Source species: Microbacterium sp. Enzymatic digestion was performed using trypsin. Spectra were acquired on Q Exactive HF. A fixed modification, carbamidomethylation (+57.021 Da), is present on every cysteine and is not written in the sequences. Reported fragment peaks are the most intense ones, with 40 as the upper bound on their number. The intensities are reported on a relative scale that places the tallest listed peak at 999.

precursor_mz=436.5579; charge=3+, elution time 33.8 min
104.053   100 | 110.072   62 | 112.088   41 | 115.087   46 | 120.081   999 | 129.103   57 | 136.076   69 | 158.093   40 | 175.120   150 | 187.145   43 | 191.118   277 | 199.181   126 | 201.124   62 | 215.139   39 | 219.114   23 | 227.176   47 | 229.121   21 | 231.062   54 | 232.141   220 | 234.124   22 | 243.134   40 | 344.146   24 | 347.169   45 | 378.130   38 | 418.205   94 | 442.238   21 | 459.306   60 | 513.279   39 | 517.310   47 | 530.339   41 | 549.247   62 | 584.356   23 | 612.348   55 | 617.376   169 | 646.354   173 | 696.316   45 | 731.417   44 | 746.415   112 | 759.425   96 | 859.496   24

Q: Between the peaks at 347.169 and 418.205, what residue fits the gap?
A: Here the gap is 71.036, a match for alanine (A) with its residue mass of 71.037.

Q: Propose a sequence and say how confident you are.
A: AADRVVFMADGR
Conf.: very high, 99%

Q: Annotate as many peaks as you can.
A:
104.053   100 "Imm-M" | 110.072   62 "?" | 112.088   41 "Imm-R-NH3" | 115.087   46 "a2" | 120.081   999 "Imm-F" | 129.103   57 "?" | 136.076   69 "?" | 158.093   40 "y1-NH3" | 175.120   150 "y1" | 187.145   43 "?" | 191.118   277 "?" | 199.181   126 "?" | 201.124   62 "?" | 215.139   39 "?" | 219.114   23 "?" | 227.176   47 "?" | 229.121   21 "?" | 231.062   54 "?" | 232.141   220 "y2" | 234.124   22 "?" | 243.134   40 "?" | 344.146   24 "?" | 347.169   45 "y3" | 378.130   38 "?" | 418.205   94 "y4" | 442.238   21 "?" | 459.306   60 "?" | 513.279   39 "b5" | 517.310   47 "?" | 530.339   41 "?" | 549.247   62 "y5" | 584.356   23 "a6" | 612.348   55 "b6" | 617.376   169 "?" | 646.354   173 "?" | 696.316   45 "y6" | 731.417   44 "?" | 746.415   112 "?" | 759.425   96 "b7" | 859.496   24 "?"

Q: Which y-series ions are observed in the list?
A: y1, y2, y3, y4, y5 and y6.

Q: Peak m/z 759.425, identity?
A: Peak at m/z 759.425, assigned b7: the first 7 residues (AADRVVF), charge 1+.

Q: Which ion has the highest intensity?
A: Identity of m/z 120.081: Imm-F - the immonium ion of phenylalanine.